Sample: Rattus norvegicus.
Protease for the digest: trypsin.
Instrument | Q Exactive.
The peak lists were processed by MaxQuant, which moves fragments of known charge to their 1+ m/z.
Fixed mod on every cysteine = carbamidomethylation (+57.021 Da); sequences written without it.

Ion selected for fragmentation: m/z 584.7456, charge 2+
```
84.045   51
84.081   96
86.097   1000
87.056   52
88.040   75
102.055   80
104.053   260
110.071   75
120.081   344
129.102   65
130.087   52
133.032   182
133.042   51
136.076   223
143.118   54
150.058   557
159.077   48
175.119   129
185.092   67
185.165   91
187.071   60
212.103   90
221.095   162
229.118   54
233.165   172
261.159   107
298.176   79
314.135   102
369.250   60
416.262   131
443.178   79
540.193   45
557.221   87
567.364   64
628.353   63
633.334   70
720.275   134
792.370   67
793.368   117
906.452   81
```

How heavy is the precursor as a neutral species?
From (m/z − 1.00728) × 2 we get 1167.477 Da.

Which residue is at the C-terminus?
M = methionine.

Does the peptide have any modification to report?
No, there is none to report.

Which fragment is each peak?
150.06 y1, 221.10 y2, 212.10 b2, 557.22 b5, 540.19 b5-NH3, 87.06 a1, 159.08 int(DA-CO), 187.07 int(DA), 229.12 int(LD), 314.14 int(PTD), 443.18 int(PTDE), 84.05 immonium E-H2O, 86.10 immonium L/I, 88.04 immonium D, 102.06 immonium E, 104.05 immonium M, 136.08 immonium Y

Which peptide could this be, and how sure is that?
NPTDEYLDAM (99%)

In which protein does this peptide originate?
Myosin regulatory light chain RLC-A (Rlc-a, P13832), residues 64 to 73 (other genes whose proteins hold it: 1).

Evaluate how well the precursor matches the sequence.
The m/z calculates to 584.7450, so the error is +1.1 ppm.